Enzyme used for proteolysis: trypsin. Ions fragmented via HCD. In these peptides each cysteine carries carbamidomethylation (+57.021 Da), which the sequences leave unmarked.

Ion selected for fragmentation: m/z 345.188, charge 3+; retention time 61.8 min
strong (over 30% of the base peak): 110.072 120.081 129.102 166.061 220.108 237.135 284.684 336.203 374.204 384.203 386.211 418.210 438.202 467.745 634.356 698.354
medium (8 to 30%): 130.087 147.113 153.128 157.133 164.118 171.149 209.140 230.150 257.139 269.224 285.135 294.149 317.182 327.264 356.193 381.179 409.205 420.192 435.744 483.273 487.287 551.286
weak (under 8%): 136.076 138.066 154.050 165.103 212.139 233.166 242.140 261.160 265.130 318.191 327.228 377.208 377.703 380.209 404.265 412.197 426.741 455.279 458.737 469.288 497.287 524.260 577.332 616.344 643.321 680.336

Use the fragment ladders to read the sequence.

For precursor m/z 345.188 and charge 3+: neutral mass 1032.542 Da.

Reading the y ions from the C-terminus, with water plus a proton (19.018) as the start:
y1 147.113: +128.095 = K
y2 294.149: +147.036 = M(+15.99)
y3 381.179: +87.030 = S
y4 438.202: +57.023 = G
y5 551.286: +113.084 = L/I
y6 698.354: +147.068 = F
Remainder from the last y ion to MH+: 335.20 = a gap (residues unknown)

In the b series, reading runs from the N-terminus and begins at a proton (1.007):
b? 336.203: +335.196 = a gap (residues unknown)
b? 483.273: +147.070 = F

Result: {335.196}FLGSM[Oxidation]K, incomplete where a mass is shown. L = Leu or Ile.

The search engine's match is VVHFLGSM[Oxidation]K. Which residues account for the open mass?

- VVH: calculated 335.196, observed 335.196
Whole peptide: calculated 1032.543 Da, measured 1032.542.

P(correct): 0.99
Matched peaks:
147.11 → y1+
294.15 → y2+
381.18 → y3+
438.20 → y4+
551.29 → y5+
698.35 → y6+
418.21 → y7++
467.75 → y8++
336.20 → b3+
483.27 → b4+
242.14 → b4++
129.10 → y1-H2O+
130.09 → y1-NH3+
230.15 → y2-CH4SO+
317.18 → y3-CH4SO+
374.20 → y4-CH4SO+
420.19 → y4-H2O+
487.29 → y5-CH4SO+
634.36 → y6-CH4SO+
386.21 → y7-CH4SO++
409.21 → y7-H2O++
435.74 → y8-CH4SO++
458.74 → y8-H2O++
318.19 → b3-H2O+
171.15 → a2+
455.28 → a4+
209.14 → internal VH-CO
233.17 → internal FL-CO
237.14 → internal VH
257.14 → internal HF-CO
261.16 → internal FL
285.14 → internal HF
384.20 → internal VHF
497.29 → internal VHFL
110.07 → imm H
120.08 → imm F